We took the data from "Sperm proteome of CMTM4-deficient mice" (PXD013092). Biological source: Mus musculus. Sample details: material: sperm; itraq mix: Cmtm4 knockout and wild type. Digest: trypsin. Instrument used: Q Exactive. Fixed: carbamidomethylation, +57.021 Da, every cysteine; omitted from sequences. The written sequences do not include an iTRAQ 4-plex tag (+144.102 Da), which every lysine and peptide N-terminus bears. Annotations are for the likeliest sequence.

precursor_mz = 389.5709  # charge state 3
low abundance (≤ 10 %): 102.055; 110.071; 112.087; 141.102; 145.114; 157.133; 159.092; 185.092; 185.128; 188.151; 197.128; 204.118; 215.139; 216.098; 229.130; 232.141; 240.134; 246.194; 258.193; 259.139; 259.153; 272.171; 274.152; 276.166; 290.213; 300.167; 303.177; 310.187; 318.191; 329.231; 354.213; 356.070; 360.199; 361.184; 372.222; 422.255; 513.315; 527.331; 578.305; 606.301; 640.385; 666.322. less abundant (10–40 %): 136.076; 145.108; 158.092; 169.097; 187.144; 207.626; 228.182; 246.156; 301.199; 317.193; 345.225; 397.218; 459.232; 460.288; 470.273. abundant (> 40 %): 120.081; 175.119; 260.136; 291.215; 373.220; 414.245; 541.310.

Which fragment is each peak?
175.119 (y1) | 246.156 (y2) | 317.193 (y3) | 414.245 (y4) | 207.626 (y4(2+)) | 527.331 (y5) | 260.136 (b1) | 373.220 (b2) | 470.273 (b3) | 541.310 (b4) | 158.092 (y1-NH3) | 229.130 (y2-NH3) | 300.167 (y3-NH3) | 397.218 (y4-NH3) | 232.141 (a1) | 345.225 (a2) | 513.315 (a4) | 141.102 (int(PA-CO)) | 169.097 (int(PA)) | 240.134 (int(PAA)) | 112.087 (imm R-NH3) | 145.108 (intact tag)

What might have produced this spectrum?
{"DIPAVLPAAR": "very strong"}

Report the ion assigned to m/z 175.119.
Peak m/z 175.119 -> y1: the last residue (R), charge 1+.